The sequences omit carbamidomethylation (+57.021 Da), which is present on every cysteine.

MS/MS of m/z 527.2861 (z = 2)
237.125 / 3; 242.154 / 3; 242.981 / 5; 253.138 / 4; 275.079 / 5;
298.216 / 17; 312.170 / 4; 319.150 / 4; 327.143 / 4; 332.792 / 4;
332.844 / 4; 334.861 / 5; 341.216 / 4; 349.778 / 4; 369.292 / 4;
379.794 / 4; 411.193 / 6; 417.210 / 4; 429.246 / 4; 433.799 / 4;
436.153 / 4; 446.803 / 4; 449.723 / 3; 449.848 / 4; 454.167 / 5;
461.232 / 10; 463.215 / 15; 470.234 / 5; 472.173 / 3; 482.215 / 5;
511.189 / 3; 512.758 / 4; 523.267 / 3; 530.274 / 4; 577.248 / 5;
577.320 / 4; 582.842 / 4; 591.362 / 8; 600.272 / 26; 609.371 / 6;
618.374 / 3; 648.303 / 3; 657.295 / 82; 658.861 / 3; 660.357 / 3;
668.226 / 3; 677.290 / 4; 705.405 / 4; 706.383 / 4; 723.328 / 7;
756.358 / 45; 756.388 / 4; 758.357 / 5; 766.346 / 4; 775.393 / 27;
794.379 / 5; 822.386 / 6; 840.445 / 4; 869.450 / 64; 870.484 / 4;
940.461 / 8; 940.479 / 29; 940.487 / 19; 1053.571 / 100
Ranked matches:
1. IALVGHN[+0.9840]GSGK	25%
2. something unlisted	75%
Precursor neutral mass: 1052.558 Da
Assigned peaks:
- 298.22: b3
- 341.22: int. ALVG
- 417.21: b9-NH3^2
- 463.22: y5
- 591.36: b6
- 600.27: y6
- 657.30: y7
- 706.38: b7
- 756.36: y8
- 869.45: y9
- 940.49: y10
- 1053.57: prec

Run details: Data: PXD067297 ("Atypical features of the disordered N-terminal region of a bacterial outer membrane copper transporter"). Sample origin: Caulobacter vibrioides NA1000. The sample: strain: NA1000; medium: PYE. Enzyme: trypsin. Acquired on timsTOF Pro.